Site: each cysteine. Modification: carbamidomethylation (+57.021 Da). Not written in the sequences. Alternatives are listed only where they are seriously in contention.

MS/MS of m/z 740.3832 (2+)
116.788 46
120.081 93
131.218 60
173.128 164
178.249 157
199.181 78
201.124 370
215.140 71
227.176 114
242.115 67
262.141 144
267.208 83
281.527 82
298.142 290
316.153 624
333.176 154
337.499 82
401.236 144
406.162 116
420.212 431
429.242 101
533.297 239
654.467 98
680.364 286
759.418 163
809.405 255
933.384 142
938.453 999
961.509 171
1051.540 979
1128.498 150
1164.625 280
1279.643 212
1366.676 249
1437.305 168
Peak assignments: 262.141 is y2 +DK, 333.176 is y3 +A, 420.212 is y4 +S, 533.297 is y5 +L, 680.364 is y6 +F, 809.405 is y7 +E, 938.453 is y8 +E, 1051.540 is y9 +L, 1164.625 is y10 +I, 1279.643 is y11 +D, 1366.676 is y12 +S, 201.124 is b2 +LS, 316.153 is b3 +D, 429.242 is b4 +I, 298.142 is b3-H2O, 173.128 is a2, 199.181 is int(IL-CO), 227.176 is int(IL), 406.162 is int(EEF), 120.081 is imm F
Assignment: LSDILEEFLSADK, very high
Modifications: none
Chemical formula: C66H106N14O24
Monoisotopic mass: 1478.7504 Da
Cleavages seen: 11 of 12
Taxon: Staphylococcus aureus
Stretches of unproven order: D12-K13

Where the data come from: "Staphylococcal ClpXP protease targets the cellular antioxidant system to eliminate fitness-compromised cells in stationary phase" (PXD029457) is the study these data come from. The material is from Staphylococcus aureus. The proteins had been digested by trypsin. Data were collected on Orbitrap Fusion Lumos.